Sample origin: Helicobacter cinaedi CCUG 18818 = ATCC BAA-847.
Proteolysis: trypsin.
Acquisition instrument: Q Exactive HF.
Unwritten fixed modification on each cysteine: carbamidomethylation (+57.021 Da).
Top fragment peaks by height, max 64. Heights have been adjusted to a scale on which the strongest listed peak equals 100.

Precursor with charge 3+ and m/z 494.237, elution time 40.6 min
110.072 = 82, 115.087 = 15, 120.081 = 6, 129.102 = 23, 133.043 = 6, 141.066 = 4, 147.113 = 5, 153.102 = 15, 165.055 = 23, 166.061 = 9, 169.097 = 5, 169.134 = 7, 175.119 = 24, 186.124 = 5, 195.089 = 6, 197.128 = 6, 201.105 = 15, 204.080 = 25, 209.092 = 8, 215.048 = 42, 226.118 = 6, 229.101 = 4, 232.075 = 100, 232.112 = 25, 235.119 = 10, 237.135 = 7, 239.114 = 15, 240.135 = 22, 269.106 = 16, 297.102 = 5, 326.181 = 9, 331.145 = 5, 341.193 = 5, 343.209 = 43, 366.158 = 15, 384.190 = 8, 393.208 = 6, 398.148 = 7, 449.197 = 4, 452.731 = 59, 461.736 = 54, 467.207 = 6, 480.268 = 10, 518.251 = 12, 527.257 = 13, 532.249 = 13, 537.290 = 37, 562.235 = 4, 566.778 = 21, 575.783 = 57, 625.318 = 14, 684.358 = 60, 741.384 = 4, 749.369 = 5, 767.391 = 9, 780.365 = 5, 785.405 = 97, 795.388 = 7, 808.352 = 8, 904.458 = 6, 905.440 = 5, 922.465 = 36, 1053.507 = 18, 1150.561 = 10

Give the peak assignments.
175.119 (y1 +R); 343.209 (y3 +PA); 480.268 (y4 +H); 537.290 (y5 +G); 684.358 (y6 +F); 785.405 (y7 +T); 393.208 (y7^2+); 922.465 (y8 +H); 461.736 (y8^2+); 1053.507 (y9 +M); 527.257 (y9^2+); 1150.561 (y10 +P); 575.783 (y10^2+); 384.190 (y10^3+); 625.318 (y11^2+ +V); 232.075 (b2 +AC); 331.145 (b3 +V); 326.181 (y3-NH3); 767.391 (y7-H2O); 904.458 (y8-H2O); 905.440 (y8-NH3); 452.731 (y8-H2O^2+); 518.251 (y9-H2O^2+); 566.778 (y10-H2O^2+); 204.080 (a2); 169.097 (int PA); 169.134 (int VP-CO); 195.089 (int GH); 197.128 (int VP); 201.105 (int PM-CO); 229.101 (int PM); 235.119 (int HP); 239.114 (int HT); 269.106 (int MH); 366.158 (int PMH); 467.207 (int PMHT); 110.072 (H immonium); 120.081 (F immonium); 133.043 (C(cam) immonium)

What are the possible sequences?
1. ACVPMHTFGHPAR, probability 99%